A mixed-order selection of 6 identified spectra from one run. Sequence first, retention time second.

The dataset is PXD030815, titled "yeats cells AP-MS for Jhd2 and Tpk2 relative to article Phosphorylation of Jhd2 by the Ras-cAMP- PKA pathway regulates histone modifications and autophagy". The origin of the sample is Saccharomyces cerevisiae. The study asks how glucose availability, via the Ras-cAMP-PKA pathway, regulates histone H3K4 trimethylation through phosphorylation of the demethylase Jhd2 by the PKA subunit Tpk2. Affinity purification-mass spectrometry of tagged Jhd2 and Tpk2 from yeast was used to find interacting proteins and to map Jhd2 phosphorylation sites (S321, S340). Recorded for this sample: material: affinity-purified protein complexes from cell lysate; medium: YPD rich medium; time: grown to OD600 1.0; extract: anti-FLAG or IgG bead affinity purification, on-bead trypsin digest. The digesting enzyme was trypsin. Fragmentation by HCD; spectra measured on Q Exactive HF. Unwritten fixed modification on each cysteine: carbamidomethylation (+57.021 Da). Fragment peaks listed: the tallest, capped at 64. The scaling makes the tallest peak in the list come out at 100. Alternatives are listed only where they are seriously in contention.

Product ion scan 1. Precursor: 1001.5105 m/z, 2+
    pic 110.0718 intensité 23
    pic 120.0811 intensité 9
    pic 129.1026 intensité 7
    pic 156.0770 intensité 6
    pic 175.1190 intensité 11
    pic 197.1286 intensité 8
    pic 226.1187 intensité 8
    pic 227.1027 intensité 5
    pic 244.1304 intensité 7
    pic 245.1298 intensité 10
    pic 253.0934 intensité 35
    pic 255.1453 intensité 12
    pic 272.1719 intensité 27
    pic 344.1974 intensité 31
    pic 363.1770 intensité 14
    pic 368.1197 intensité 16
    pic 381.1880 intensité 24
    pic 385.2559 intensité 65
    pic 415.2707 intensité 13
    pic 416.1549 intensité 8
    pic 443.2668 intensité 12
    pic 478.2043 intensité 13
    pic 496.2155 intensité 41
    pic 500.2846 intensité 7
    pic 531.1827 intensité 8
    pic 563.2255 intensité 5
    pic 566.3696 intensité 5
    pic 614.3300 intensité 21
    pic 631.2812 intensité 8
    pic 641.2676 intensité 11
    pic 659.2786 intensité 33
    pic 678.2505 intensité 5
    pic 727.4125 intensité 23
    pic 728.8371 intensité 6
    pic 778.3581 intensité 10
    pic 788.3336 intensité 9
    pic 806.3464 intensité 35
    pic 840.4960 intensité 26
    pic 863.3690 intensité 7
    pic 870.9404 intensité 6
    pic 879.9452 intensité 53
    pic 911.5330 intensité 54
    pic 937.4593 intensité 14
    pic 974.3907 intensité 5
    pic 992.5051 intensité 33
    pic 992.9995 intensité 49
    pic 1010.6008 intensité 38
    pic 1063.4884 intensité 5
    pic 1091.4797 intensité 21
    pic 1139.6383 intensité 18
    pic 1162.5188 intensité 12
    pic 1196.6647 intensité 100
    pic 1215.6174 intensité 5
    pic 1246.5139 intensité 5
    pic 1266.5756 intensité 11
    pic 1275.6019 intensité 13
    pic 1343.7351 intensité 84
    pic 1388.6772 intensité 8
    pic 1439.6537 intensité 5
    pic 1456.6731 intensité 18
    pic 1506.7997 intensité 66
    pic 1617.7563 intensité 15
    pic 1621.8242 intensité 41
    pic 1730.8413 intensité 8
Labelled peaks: y11 (1196.6647) | y12 (1343.7351) | y13 (1506.7997) | y3 (385.2559) | y8 (911.5330) | y15 2+ (879.9452) | precursor-NH3 2+ (992.9995) | y14 (1621.8242) | b4 (496.2155) | y9 (1010.6008) | DH internal (253.0934) | b6 (806.3464) | precursor-H2O 2+ (992.5051) | b5 (659.2786) | y2 (272.1719) | y7 (840.4960) | b3 (381.1880) | Imm-H (110.0718) | y6 (727.4125) | b9 (1091.4797) | y5 (614.3300) | y10 (1139.6383) | DHD internal (368.1197) | b14 (1617.7563) | y16 2+ (937.4593) | b3-H2O (363.1770) | b4-H2O (478.2043) | b11 (1275.6019) | y2-NH3 (255.1453) | b10 (1162.5188) | y1 (175.1190) | b5-H2O (641.2676) | a6 (778.3581) | Imm-F (120.0811) | b6-H2O (788.3336) | b12 (1388.6772) | b2-H2O (226.1187) | HDY internal (416.1549) | DHDY internal (531.1827) | a5 (631.2812) | b15 (1730.8413) | b7 (863.3690) | y4 (500.2846) | b2 (244.1304) | y15-H2O 2+ (870.9404) | HDYF internal (563.2255) | a9 (1063.4884) | b2-NH3 (227.1027)
Ranked matches:
1. KDHDYFGEVALLNDLPR: very likely
RT (min): 41.0

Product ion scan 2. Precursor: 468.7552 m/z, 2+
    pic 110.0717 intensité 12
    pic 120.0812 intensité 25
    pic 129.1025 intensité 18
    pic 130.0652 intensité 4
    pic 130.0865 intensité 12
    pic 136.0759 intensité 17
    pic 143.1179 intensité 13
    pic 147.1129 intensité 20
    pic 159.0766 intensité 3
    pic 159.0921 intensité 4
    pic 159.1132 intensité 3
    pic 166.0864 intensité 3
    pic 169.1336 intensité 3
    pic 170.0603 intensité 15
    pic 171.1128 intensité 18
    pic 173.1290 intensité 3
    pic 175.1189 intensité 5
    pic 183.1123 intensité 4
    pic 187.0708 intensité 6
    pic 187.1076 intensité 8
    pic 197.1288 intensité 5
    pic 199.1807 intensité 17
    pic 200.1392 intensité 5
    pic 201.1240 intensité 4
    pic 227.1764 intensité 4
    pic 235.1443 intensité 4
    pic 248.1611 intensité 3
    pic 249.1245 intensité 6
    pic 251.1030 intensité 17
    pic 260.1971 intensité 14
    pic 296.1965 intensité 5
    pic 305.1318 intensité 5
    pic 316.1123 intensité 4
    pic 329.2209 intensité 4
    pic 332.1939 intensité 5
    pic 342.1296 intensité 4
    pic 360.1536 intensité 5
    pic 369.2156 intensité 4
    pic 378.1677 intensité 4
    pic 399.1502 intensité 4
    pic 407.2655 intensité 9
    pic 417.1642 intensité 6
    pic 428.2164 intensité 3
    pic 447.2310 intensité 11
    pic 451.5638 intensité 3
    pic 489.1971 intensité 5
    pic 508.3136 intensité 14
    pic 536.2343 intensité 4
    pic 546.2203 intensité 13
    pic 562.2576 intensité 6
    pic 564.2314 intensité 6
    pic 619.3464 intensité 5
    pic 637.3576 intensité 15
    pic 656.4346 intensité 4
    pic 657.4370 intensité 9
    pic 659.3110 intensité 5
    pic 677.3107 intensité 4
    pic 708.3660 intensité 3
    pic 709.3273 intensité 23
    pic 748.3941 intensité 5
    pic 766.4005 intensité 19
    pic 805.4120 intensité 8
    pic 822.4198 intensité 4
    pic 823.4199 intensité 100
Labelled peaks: y7 (823.4199) | Imm-F (120.0812) | y1 (147.1129) | y6 (766.4005) | b2 (171.1128) | y1-H2O (129.1025) | y5 (637.3576) | y2 (260.1971) | y4 (508.3136) | a2 (143.1179) | y1-NH3 (130.0865) | y3 (407.2655) | y7-H2O (805.4120) | GEET internal (417.1642) | TF internal (249.1245) | GE internal (187.0708) | ETF-H2O internal (360.1536) | y6-H2O (748.3941) | y5-H2O (619.3464) | GEE internal (316.1123) | b6 (677.3107) | ETF internal (378.1677) | GE-CO internal (159.0766)
Ranked matches:
1. LGEETFIK: near certain
RT (min): 17.3

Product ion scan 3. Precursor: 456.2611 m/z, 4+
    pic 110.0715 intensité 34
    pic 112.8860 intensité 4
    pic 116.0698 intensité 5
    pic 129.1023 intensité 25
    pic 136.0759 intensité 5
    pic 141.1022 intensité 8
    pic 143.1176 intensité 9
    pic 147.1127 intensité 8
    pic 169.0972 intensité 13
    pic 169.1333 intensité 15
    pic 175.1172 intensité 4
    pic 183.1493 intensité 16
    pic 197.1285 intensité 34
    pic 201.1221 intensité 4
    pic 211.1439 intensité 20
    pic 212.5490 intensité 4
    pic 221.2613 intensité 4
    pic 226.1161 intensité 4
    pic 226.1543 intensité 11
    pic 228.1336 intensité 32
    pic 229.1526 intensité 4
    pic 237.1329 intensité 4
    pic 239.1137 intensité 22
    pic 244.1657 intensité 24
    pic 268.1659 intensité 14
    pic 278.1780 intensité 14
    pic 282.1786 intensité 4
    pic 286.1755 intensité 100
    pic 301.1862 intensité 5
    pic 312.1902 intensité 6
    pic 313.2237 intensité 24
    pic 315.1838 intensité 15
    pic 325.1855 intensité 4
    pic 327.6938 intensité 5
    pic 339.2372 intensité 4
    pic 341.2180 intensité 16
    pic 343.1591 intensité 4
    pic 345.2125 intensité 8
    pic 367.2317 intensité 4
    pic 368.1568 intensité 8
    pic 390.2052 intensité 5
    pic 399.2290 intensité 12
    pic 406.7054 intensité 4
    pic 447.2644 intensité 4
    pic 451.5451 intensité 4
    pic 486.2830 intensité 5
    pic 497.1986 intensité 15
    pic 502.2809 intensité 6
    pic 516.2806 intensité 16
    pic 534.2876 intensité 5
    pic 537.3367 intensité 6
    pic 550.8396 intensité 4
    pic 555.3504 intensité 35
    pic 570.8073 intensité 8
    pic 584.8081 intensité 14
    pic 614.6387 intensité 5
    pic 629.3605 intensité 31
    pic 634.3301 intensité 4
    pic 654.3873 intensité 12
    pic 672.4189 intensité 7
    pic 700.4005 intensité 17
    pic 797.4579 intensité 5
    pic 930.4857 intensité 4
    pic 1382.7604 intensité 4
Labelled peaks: y5 (555.3504) | Imm-H (110.0715) | y1-H2O (129.1023) | y2 (244.1657) | b2 (239.1137) | b9 2+ (516.2806) | b4 (497.1986) | b10 2+ (584.8081) | y5 2+ (278.1780) | y2-H2O (226.1543) | b3 (368.1568) | y3 (345.2125) | y1 (147.1127) | PKPLVH internal (672.4189) | PLT internal (312.1902) | y5-H2O (537.3367) | b10 3+ (390.2052) | y10 2+ (550.8396) | KPL internal (339.2372)
Ranked matches:
1. THEEPKPLVHVPLTPK: near certain
RT (min): 11.9

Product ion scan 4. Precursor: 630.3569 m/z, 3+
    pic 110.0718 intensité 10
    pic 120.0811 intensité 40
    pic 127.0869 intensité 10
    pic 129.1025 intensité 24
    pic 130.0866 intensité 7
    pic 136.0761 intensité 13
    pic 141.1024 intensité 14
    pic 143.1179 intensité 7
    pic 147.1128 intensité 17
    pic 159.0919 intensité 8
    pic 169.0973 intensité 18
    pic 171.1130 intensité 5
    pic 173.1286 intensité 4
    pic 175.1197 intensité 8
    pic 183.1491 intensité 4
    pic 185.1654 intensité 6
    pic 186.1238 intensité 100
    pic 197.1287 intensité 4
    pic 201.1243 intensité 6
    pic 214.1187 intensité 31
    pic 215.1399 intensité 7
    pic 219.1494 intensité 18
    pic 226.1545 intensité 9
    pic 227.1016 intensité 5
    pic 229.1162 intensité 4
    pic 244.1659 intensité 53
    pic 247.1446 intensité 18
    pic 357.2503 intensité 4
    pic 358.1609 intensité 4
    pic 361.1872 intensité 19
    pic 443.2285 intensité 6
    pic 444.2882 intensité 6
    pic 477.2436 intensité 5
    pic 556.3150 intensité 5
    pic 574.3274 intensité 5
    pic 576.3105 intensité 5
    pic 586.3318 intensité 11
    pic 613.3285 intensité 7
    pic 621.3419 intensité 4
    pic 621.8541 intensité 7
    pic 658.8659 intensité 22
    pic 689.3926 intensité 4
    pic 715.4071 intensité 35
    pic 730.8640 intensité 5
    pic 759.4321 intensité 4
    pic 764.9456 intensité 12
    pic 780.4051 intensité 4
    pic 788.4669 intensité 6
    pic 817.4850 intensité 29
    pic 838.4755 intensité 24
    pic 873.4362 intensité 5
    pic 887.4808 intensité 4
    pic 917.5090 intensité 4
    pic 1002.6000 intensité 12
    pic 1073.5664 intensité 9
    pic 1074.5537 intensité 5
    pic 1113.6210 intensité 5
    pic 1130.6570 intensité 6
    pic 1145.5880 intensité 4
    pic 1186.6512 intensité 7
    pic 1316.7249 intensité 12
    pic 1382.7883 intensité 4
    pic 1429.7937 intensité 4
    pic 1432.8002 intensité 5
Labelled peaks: a2 (186.1238) | y2 (244.1659) | Imm-F (120.0811) | y13 2+ (715.4071) | b2 (214.1187) | y7 (817.4850) | y15 2+ (838.4755) | y1-H2O (129.1025) | y12 2+ (658.8659) | b3 (361.1872) | VF internal (247.1446) | VF-CO internal (219.1494) | y1 (147.1128) | Imm-Y (136.0761) | y12 (1316.7249) | y9 (1002.6000) | y14 2+ (764.9456) | y2-H2O (226.1545) | y1-NH3 (130.0866) | IG-CO internal (143.1179) | IS internal (201.1243) | y10 (1130.6570) | b4-NH3 (443.2285) | b5-NH3 (556.3150) | PYISL internal (574.3274) | IG internal (171.1130) | b11-H2O 2+ (576.3105) | y3 (357.2503) | IS-CO internal (173.1286)
Ranked matches:
1. NVFVIGEQGKPYISLPK: near certain
RT (min): 33.6

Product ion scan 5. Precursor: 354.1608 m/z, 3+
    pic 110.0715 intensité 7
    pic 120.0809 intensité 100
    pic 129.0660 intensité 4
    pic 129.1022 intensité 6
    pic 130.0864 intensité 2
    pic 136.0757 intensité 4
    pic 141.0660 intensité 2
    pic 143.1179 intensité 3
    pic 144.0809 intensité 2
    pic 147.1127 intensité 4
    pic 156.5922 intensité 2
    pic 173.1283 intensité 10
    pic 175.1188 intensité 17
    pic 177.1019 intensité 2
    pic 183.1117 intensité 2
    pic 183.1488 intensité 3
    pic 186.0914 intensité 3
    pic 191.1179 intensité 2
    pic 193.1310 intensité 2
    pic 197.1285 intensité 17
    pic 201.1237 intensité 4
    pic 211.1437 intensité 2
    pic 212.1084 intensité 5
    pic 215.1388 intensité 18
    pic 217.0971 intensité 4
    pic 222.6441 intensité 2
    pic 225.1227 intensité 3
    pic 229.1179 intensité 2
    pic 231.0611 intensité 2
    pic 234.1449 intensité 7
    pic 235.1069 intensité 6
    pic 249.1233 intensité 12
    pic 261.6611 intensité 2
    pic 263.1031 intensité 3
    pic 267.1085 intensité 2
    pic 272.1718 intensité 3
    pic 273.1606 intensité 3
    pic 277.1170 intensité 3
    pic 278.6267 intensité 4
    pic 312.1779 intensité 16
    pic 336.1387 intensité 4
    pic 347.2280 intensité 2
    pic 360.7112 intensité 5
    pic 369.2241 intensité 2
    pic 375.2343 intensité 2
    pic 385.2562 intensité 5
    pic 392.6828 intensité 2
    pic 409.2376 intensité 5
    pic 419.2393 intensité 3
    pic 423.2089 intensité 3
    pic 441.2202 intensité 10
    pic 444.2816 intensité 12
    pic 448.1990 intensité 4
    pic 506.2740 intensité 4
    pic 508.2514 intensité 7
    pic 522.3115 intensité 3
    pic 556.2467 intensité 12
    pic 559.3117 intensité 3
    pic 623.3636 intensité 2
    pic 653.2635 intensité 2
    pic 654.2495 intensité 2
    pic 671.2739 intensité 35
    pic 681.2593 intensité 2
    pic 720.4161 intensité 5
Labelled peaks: Imm-F (120.0809) | y5 (671.2739) | y1 (175.1188) | y2 (312.1779) | y4 (556.2467) | a2 (249.1233) | y3 (441.2202) | Imm-H (110.0715) | y3-H2O 2+ (212.1084) | y5 2+ (336.1387) | y7-H2O 2+ (448.1990) | ID-CO internal (201.1237) | y4 2+ (278.6267) | b2 (277.1170) | y3-H2O (423.2089) | y6 2+ (392.6828) | y5-H2O (653.2635) | y2 2+ (156.5922) | y5-NH3 (654.2495) | ID internal (229.1179) | EH internal (267.1085) | DD internal (231.0611)
Ranked matches:
1. FEIDDEHR: near certain
RT (min): 9.5

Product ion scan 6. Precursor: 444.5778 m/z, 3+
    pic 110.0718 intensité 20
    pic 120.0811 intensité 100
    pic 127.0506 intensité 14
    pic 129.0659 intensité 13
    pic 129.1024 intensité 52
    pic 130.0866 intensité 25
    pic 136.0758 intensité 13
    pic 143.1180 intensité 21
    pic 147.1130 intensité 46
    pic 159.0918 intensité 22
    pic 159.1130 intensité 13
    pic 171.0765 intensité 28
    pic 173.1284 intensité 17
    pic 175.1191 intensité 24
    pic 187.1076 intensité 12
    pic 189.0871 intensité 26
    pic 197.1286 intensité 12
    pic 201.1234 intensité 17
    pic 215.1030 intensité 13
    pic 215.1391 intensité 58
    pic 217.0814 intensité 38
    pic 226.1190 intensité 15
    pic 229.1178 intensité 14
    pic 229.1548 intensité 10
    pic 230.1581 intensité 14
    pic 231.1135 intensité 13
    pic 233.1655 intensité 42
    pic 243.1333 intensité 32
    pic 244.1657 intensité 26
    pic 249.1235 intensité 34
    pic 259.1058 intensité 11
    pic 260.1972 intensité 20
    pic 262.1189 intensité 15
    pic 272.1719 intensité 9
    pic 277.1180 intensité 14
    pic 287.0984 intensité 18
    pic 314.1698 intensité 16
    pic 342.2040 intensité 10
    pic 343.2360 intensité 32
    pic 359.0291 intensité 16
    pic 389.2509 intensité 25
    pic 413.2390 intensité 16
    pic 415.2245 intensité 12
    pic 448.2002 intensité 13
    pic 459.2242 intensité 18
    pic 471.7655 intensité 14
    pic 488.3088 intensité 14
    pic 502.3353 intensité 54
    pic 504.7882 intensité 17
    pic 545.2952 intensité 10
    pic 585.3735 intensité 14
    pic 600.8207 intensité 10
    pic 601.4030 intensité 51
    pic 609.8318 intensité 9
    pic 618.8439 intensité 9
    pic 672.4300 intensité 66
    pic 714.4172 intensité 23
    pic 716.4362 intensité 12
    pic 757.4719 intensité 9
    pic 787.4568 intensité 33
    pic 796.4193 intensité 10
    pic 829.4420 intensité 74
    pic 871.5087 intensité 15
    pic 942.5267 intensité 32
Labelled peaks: Imm-F (120.0811) | y7 (829.4420) | a2 (215.1391) | y1-H2O (129.1024) | y1 (147.1130) | y3 (343.2360) | b2 (243.1333) | y8 (942.5267) | y1-NH3 (130.0866) | y6 (714.4172) | y5 (585.3735) | y8 2+ (471.7655) | y7 2+ (415.2245) | y10-H2O 2+ (600.8207) | y9 2+ (545.2952) | y2-NH3 (229.1548) | y10 2+ (609.8318)
Ranked matches:
1. IEFLDENKPVK: near certain
RT (min): 15.8